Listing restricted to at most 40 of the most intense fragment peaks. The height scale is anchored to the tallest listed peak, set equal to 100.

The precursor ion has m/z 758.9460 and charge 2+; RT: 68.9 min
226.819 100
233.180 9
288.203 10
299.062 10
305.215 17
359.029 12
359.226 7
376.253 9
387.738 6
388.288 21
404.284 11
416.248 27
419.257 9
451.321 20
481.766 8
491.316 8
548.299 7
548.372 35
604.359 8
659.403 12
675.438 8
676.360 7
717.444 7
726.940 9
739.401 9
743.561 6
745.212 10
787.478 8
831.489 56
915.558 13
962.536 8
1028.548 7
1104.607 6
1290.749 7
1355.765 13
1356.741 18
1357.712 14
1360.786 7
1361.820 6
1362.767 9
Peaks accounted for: 305.215 [tag ion], 404.284 [b(1)], 451.321 [y(1)], 491.316 [b(2)], 548.299 [y(7)-H2O++], 675.438 [b(4)]
Top hit: [+304.2071]-VSIAFEDK[+304.2071] (0.90)
Modifications: a TMTpro tag on the N-terminus and a TMTpro tag on K8; Elemental formula: C57[13C]14H115N11[15N]4O20; Calculated monoisotopic mass: 1515.8794 Da; Intensity explained: 12%; Bond coverage: 4 of 7; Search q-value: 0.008; Order not shown by the fragments: I3-A4, F5-D7
Probable co-eluting peptide: [+304.2071]-GEILGGMAAVEQPEK[+304.2071]PAAQPK[+304.2071]/4 at m/z 759.19, with 548.372 [y(2)], 604.359 [b(3)], 717.444 [b(4)], 831.489 [b(6)], 915.558 [y(6)], 962.536 [b(7)], 1104.607 [b(9)]

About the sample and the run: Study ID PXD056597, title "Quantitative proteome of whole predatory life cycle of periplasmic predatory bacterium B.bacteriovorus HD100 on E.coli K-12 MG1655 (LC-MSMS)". Derived from Bdellovibrio bacteriovorus HD100. Recorded for this sample: strain: HD100 and K-12 MG1655; material: cell pellet; genotype: wild type; medium: Ca/HEPES buffer. For digestion, trypsin was used. The instrument in this experiment was Orbitrap Fusion Lumos.